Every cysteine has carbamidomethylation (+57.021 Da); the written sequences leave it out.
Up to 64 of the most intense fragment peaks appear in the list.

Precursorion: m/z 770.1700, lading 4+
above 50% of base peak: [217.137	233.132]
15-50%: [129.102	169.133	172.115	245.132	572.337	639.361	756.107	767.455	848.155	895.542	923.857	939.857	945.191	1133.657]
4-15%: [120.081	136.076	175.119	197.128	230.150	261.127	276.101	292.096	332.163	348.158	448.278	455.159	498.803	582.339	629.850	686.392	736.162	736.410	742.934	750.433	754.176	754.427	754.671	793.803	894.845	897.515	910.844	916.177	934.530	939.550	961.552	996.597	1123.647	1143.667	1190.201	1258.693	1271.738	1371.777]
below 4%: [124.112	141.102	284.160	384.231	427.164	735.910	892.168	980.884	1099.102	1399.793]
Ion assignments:
y1 +R 175.119
y4 +FLF 582.339
y5 +G 639.361
y6 +K 767.455
y6++ 384.231
y7 +K 895.542
y7++ 448.278
y8 +T 996.597
y8++ 498.803
y9 +F 1143.667
y9++ 572.337
y10 +D 1258.693
y10++ 629.850
y11 +I 1371.777
y11++ 686.392
y12++ +L 742.934
y19++ 1133.657
y19+++ 756.107
y20++ +L 1190.201
y20+++ 793.803
y21++ +Y 1271.738
y21+++ 848.155
y23+++ +GM[+15.9949] 916.177
y24+++ +S 945.191
b2 +MI 245.132
b3 +S 332.163
y6-NH3 750.433
a2 217.137
prec-CH4SO++++ 754.176
internal TK 230.150
internal SGM[+15.9949] 292.096
internal SGM[+15.9949]Y 455.159
immonium F 120.081
immonium Y 136.076
prec-CH4SO++++ 13C 754.427
prec-CH4SO++++ 13C2 754.671
Peptide: MISGM[+15.9949]YLGEIVRNILIDFTKKGFLFR, fair; M[+15.9949]ISGMYLGEIVRNILIDFTKKGFLFR, speculative
Protein: Hexokinase-1 (HK1, P19367); Taxon: Homo sapiens; Measured neutral mass: 3076.651 Da

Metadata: Source species: Homo sapiens. The protease here was trypsin. The technique used to fragment the peptides was HCD.